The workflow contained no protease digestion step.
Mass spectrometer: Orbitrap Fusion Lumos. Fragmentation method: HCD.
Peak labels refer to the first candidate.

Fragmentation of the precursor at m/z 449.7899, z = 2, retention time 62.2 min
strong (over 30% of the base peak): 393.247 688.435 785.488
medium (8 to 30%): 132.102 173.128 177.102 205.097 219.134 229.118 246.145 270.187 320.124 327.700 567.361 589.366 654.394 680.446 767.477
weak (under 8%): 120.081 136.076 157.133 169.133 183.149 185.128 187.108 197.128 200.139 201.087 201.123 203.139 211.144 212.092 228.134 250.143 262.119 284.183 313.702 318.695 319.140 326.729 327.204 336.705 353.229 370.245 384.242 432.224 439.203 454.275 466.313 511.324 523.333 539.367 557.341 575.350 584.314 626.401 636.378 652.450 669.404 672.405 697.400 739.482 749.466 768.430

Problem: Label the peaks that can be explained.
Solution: y1 = 132.102, internal-PV-28 = 169.133, a2 = 183.149, internal-PV = 197.128, y2-18 = 201.123, b2 = 211.144, y2 = 219.134, b5^2+ = 284.183, internal-PVR = 353.229, b7^2+ = 384.242, y7^2+ = 393.247, internal-PVRT = 454.275, b4 = 466.313, a5 = 539.367, b5 = 567.361, y5 = 589.366, a6 = 652.450, internal-PVRTLS = 654.394, b6 = 680.446, y6 = 688.435, a7 = 739.482, b7-18 = 749.466, b7 = 767.477, y7 = 785.488

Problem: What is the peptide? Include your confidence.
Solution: LPVRTLSI (firm)

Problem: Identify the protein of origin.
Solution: Fibronectin type III domain-containing protein 3B (FNDC3B, Q53EP0), residues 662 to 669.